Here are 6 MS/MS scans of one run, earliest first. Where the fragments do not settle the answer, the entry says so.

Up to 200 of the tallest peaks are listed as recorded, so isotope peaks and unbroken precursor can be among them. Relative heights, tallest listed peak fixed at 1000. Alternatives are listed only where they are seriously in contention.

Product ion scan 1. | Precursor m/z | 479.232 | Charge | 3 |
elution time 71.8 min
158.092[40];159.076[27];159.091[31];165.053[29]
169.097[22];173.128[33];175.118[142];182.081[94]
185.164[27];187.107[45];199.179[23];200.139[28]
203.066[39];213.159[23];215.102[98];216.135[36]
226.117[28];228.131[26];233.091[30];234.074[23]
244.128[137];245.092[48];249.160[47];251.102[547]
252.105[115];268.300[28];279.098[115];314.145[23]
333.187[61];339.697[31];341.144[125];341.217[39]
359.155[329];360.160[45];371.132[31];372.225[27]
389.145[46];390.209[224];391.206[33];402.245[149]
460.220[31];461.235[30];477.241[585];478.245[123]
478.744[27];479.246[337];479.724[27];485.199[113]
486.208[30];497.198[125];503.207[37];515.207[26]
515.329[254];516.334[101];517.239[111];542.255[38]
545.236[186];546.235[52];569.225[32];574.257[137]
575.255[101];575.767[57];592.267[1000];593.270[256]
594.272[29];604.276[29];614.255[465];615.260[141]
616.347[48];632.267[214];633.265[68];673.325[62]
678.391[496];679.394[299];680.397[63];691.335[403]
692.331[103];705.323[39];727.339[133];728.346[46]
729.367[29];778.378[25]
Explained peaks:
mz,ion
592.267,y6
477.241,y5
614.255,b5-H2O
691.335,y7
359.155,b3
593.270,y6 13C
390.209,y4
632.267,b5
545.236,b4
175.118,y1
615.260,b5-H2O 13C
244.128,b2
574.257,y6-H2O
727.339,b6-H2O
341.144,b3-H2O
478.245,y5 13C
517.239,a4
575.255,y6-H2O 13C
215.102,internal VD
633.265,b5 13C
673.325,y7-H2O
333.187,y3
546.235,b4 13C
389.145,internal SDW
728.346,b6-H2O 13C
187.107,internal VD-CO
360.160,b3 13C
158.092,y1-NH3
203.066,internal SD
216.135,a2
159.091,immonium W
371.132,internal SDW-H2O
594.272,y6 13C2
226.117,b2-H2O
185.164,internal IV-CO
159.076,internal SA
213.159,internal IV
Candidates, best first:
#1 (cam)-VSDWSIVDSGSAR [medium, 75%]
#2 none of these [very low, 25%]

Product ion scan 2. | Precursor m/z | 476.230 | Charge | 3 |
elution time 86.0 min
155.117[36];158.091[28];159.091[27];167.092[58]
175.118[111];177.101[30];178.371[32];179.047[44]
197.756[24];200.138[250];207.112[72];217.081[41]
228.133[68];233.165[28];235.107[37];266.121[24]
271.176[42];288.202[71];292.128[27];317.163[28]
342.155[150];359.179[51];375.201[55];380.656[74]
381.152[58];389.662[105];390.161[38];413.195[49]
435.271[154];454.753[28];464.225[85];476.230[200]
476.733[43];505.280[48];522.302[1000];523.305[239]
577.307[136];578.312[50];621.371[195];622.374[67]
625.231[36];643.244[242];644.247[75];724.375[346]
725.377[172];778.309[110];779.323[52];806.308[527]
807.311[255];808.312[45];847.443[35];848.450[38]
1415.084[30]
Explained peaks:
mz,ion
522.302,y4
806.308,b6
807.311,b6 13C
643.244,b5
523.305,y4 13C
476.230,p+++
621.371,y5
435.271,y3
342.155,b2
175.118,y1
778.309,a6
644.247,b5 13C
207.112,internal SF-CO
288.202,y2
622.374,y5 13C
413.195,b3
505.280,y4-NH3
808.312,b6 13C2
271.176,y2-NH3
235.107,internal SF
625.231,b5-H2O
177.101,a1
158.091,y1-NH3
Candidates, best first:
#1 (cam)-FHADDYVSFLR [low, 40%]
#2 FH(cam)ADDYVSFLR [very low, 35%]
#3 none of these [very low, 25%]
The doubt is over which residue is modified.

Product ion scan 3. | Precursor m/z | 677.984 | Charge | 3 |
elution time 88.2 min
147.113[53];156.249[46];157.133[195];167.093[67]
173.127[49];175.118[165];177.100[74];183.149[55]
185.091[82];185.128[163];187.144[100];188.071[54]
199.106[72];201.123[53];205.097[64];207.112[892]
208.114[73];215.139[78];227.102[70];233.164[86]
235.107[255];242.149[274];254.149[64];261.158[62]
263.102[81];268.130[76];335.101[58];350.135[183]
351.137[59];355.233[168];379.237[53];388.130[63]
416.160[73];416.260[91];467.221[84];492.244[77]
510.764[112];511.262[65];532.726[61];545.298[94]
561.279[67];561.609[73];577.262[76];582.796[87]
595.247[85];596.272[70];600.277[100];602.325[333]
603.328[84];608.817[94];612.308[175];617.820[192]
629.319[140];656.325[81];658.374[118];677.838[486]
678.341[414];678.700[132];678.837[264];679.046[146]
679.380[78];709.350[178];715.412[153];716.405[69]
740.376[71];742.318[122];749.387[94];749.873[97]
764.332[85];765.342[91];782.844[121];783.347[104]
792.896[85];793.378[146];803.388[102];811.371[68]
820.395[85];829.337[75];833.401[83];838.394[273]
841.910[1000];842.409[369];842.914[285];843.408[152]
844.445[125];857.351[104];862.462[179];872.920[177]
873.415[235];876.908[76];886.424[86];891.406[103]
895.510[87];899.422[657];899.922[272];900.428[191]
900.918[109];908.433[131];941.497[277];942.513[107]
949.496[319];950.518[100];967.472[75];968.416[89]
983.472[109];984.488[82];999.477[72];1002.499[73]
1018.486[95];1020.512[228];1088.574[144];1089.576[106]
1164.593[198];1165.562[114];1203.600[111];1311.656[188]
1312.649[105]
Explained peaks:
mz,ion
841.910,y14++
207.112,a2
899.422,y15++
842.409,y14++ 13C
602.325,y5
842.914,y14++ 13C2
941.497,y8
899.922,y15++ 13C
235.107,b2
900.428,y15++ 13C2
350.135,b3
175.118,y1
715.412,y6
793.378,y13++
1088.574,y9
844.445,y7
742.318,internal PSTH(cam)DF
1203.600,y10
1089.576,y9 13C
749.873,y12++
545.298,y4
416.260,y3
595.247,internal PSTH(cam)D
603.328,y5 13C
833.401,y14-NH3++
829.337,b7
208.114,a2 13C
561.609,y14+++
351.137,b3 13C
Candidates, best first:
#1 SFDPSTH(cam)DFPELGELQR [medium, 70%]
#2 none of these [very low, 30%]

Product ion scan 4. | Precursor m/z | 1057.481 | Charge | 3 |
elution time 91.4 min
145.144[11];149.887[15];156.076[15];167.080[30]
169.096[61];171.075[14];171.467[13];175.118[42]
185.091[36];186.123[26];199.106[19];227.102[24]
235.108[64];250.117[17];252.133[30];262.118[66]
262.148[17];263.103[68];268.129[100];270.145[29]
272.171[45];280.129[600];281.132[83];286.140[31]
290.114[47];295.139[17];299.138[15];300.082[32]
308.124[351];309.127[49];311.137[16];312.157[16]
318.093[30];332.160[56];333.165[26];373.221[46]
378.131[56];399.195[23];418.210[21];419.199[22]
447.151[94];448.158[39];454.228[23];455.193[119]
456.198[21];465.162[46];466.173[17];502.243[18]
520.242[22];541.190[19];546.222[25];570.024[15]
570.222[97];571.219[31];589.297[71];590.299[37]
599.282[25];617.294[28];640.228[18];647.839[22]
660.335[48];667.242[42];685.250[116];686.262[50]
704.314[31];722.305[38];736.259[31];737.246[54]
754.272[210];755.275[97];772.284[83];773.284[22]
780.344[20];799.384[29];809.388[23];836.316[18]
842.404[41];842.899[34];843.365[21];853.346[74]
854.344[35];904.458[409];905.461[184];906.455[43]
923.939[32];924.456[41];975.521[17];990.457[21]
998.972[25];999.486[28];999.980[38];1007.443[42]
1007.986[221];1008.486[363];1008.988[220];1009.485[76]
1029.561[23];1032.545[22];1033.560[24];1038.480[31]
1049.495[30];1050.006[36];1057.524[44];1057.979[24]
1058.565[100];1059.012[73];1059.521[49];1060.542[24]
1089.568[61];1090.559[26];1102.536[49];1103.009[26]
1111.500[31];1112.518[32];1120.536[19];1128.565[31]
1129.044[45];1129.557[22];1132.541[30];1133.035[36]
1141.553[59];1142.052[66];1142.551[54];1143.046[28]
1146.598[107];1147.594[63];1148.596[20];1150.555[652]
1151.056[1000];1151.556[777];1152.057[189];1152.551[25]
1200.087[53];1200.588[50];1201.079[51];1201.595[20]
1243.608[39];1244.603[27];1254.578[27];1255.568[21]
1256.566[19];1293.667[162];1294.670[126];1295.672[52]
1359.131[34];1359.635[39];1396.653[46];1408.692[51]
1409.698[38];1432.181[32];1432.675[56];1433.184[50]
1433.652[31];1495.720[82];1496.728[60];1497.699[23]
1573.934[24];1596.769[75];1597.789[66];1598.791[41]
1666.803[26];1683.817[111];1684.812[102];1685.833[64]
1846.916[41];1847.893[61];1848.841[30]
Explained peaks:
mz,ion
1151.056,y22++ 13C
1151.556,y22++ 13C2
1150.555,y22++
280.129,a2
904.458,y8
1008.486,y19++ 13C
308.124,b2
1007.986,y19++
1008.988,y19++ 13C2
754.272,b6-H2O
1152.057,y22++ 13C3
905.461,y8 13C
1293.667,y12
1294.670,y12 13C
455.193,b3
685.250,b5
1683.817,y16
1146.598,y11
1684.812,y16 13C
268.129,internal PST-H2O
570.222,b4
755.275,b6-H2O 13C
772.284,b6
281.132,a2 13C
1495.720,y14
1009.485,y19++ 13C3
1596.769,y15
853.346,b7-H2O
589.297,y5
263.103,internal FD
262.118,internal FGG
1142.052,y22-H2O++ 13C
235.108,internal AY
1147.594,y11 13C
1089.568,y10
169.096,internal PA
1496.728,y14 13C
1141.553,y22-H2O++
378.131,internal FDD
332.160,internal PAY
1432.675,y27++ 13C
1142.551,y22-H2O++ 13C2
1200.087,y23++
1295.672,y12 13C2
1408.692,y13
1201.079,y23++ 13C2
1200.588,y23++ 13C
1433.184,y27++ 13C2
309.127,b2 13C
660.335,y6
290.114,b2-H2O
373.221,y3
465.162,internal FDDS
272.171,y2
175.118,y1
667.242,b5-H2O
842.404,y16++
1243.608,y24++
1409.698,y13 13C
999.980,y19-NH3++ 13C
590.299,y5 13C
185.091,internal PS
1050.006,y20-H2O++ 13C
854.344,b7-H2O 13C
842.899,y16++ 13C
923.939,y17++
1432.181,y27++
300.082,internal DDS-H2O
286.140,internal PST
1049.495,y20-H2O++
318.093,internal DDS
252.133,internal TPA-H2O
167.080,internal PS-H2O
270.145,internal TPA
617.294,internal PSTPAY
1143.046,y22-H2O++ 13C3
999.486,y19-NH3++
1666.803,y16-NH3
333.165,internal PAY 13C
186.123,internal GK
998.972,y19-H2O++
1032.545,y9
520.242,internal PAYST
773.284,b6 13C
456.198,b3 13C
1148.596,y11 13C2
Candidates, best first:
#1 (cam)-SYFDDSVPSTPAYSTSDFGGKPFASETPR [medium, 75%]
#2 none of these [very low, 25%]

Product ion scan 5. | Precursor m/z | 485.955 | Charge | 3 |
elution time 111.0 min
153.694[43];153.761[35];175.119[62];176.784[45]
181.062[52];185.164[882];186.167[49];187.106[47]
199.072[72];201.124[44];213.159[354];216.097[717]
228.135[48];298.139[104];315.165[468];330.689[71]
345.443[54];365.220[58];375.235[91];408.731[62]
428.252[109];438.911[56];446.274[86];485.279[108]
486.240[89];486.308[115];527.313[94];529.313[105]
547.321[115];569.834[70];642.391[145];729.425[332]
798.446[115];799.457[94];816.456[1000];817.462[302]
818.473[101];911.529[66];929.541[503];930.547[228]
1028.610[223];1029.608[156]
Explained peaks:
mz,ion
816.456,y8
185.164,a2
216.097,internal SQ
929.541,y9
315.165,internal VSQ
213.159,b2
729.425,y7
817.462,y8 13C
930.547,y9 13C
1028.610,y10
1029.608,y10 13C
642.391,y6
798.446,y8-H2O
428.252,b4
529.313,y5
818.473,y8 13C2
527.313,b5
375.235,y3
446.274,y4
569.834,y11-H2O++
911.529,y9-H2O
175.119,y1
408.731,y8++
365.220,y7++
186.167,a2 13C
228.135,internal QV
187.106,internal VS
201.124,internal IS
Candidates, best first:
#1 LVSQVISSLT(-h2o)ASLR [medium, 65%]
#2 LVSQVISS(-h2o)LTASLR [very low, 20%]
#3 none of these [very low, 15%]
The doubt is over which residue is modified.

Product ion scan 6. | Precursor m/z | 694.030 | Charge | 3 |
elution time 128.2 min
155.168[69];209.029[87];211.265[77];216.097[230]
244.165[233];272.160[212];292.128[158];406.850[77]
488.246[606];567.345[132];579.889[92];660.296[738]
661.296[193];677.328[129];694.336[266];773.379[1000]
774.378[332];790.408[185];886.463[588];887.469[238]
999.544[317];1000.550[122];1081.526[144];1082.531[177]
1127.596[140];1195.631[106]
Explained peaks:
mz,ion
773.379,y6
660.296,y5
488.246,y4
886.463,y7
774.378,y6 13C
999.544,y8
887.469,y7 13C
216.097,b2
661.296,y5 13C
790.408,b7
1082.531,b9 13C
292.128,internal YQ
1081.526,b9
1127.596,y9
677.328,b6
1000.550,y8 13C
Candidates, best first:
#1 SQFNSILYQLLLD(cam)PSER [medium, 75%]
#2 none of these [very low, 25%]

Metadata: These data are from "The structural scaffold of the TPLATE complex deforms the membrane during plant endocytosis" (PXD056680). Source species: Arabidopsis thaliana. enzyme=trypsin.